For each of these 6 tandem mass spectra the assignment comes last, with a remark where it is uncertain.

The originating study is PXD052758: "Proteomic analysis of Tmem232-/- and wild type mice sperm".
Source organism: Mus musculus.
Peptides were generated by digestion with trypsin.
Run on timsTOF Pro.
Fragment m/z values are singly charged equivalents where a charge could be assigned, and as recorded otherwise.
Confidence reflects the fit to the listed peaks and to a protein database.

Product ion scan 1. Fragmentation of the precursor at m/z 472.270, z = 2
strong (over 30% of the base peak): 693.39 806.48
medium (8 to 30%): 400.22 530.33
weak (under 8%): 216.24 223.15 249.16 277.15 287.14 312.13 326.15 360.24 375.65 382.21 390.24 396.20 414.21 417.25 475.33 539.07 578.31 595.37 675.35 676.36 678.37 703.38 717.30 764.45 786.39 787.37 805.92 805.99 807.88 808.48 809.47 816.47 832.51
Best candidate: HLYILER - 0.80
Matched peaks:
m/z 223.15: a2
m/z 277.15: int LY
m/z 287.14: y2-NH3
m/z 390.24: int LYI
m/z 396.20: b3-H2O
m/z 400.22: y3-NH3
m/z 414.21: b3
m/z 417.25: y3
m/z 530.33: y4
m/z 676.36: y5-NH3
m/z 693.39: y5
m/z 806.48: y6

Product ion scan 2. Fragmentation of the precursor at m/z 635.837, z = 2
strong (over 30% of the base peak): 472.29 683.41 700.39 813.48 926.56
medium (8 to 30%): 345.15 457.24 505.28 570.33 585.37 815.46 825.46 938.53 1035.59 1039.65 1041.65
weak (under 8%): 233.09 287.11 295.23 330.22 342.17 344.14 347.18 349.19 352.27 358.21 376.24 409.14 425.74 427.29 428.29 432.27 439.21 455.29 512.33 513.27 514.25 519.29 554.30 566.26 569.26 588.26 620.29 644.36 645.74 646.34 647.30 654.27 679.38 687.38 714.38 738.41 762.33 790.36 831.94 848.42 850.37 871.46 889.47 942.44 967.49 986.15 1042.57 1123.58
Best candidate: LDDLMLIFYK - 0.85
Molecular formula: C61H95N11O16S
Calculated monoisotopic mass: 1269.6679 Da
Cleavages seen: 4 of 9
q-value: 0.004
Protein match: Serine/threonine-protein phosphatase with EF-hands 1 (Ppef1, O35655)
Taxon: Mus musculus
Matched peaks:
m/z 344.14: b3
m/z 439.21: b4-H2O
m/z 457.24: y3
m/z 513.27: y8-NH3^2
m/z 570.33: y4
m/z 588.26: b5
m/z 683.41: y5

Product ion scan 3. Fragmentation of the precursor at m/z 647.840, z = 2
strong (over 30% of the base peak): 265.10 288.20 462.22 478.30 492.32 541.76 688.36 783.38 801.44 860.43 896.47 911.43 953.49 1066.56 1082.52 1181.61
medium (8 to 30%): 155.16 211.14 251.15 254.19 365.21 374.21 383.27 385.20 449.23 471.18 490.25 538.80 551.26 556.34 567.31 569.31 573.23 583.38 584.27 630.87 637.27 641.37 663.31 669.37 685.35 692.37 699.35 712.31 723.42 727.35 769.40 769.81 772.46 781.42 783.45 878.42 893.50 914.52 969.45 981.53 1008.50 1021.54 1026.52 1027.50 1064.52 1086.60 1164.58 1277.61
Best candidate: LVEKIMDQYR - 0.35
Matched peaks:
m/z 541.76: y8^2
m/z 583.38: b5
m/z 712.31: y5
m/z 953.49: y7
m/z 1064.52: y8-H2O
m/z 1082.52: y8
m/z 1164.58: y9-NH3
m/z 1181.61: y9

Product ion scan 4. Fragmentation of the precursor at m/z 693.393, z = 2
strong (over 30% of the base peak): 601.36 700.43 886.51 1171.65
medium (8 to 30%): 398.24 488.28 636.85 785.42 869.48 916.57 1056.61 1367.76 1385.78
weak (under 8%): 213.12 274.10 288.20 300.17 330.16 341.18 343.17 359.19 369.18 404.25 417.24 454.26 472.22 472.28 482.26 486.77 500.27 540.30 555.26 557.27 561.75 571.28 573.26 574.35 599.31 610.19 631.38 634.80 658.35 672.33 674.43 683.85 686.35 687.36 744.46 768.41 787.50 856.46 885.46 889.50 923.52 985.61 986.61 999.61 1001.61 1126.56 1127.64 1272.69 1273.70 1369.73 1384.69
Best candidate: unknown

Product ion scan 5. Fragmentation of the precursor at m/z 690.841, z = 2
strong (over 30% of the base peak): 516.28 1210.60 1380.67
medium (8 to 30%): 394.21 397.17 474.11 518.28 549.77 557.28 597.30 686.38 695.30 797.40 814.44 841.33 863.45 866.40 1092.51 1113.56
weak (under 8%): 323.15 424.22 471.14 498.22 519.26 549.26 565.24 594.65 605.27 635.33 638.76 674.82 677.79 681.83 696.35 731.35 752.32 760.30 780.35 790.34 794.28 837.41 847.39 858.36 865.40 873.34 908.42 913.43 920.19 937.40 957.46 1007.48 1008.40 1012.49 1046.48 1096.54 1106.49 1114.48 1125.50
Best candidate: unidentified

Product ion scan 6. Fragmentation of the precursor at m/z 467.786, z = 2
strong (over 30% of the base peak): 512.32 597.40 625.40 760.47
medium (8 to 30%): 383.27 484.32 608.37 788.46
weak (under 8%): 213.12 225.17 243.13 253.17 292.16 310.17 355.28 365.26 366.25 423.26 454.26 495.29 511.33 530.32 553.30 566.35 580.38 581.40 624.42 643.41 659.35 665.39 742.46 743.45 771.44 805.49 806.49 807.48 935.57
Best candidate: RLIELYK - 0.85
Molecular formula: C44H75N11O11
Calculated monoisotopic mass: 933.5648 Da
Cleavages seen: 5 of 6
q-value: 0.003
Protein match: Transaldolase (Taldo1, Q93092)
Taxon: Mus musculus
Matched peaks:
m/z 243.13: int IE
m/z 253.17: b2-NH3
m/z 310.17: y2
m/z 355.28: a3
m/z 365.26: b3-H2O
m/z 366.25: b3-NH3
m/z 383.27: b3
m/z 423.26: y3
m/z 484.32: a4
m/z 495.29: b4-NH3
m/z 512.32: b4
m/z 597.40: a5
m/z 608.37: b5-NH3
m/z 625.40: b5
m/z 665.39: y5
m/z 760.47: y6-H2O
m/z 771.44: b6-NH3
m/z 788.46: b6